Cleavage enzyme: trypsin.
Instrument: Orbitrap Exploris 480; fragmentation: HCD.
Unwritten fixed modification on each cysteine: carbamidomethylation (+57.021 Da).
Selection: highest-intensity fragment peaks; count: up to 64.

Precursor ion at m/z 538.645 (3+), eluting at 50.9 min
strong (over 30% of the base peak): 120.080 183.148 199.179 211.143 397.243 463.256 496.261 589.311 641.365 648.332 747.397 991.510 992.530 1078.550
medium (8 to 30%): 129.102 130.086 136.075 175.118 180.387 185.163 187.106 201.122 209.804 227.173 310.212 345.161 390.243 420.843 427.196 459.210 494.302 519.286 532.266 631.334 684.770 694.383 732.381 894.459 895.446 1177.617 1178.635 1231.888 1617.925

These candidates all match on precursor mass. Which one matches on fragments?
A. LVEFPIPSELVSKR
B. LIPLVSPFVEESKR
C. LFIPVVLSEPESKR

B, which is LIPLVSPFVEESKR. b and y ions that find a matching peak: 2 for A, 13 for B and 3 for C.

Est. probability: 99%
What each peak is:
  120.080 immonium F
  175.118 y1
  183.148 internal IP-CO
  187.106 internal VS
  199.179 a2
  211.143 internal IP
  227.173 b2
  310.212 internal PLV
  390.243 y3
  397.243 internal PLVS
  463.256 y12^3+
  496.261 y8^2+
  519.286 y4
  589.311 y10^2+
  641.365 internal PLVSPF
  648.332 y5
  694.383 y12^2+
  747.397 y6
  894.459 y7
  991.510 y8
  1078.550 y9
  1177.617 y10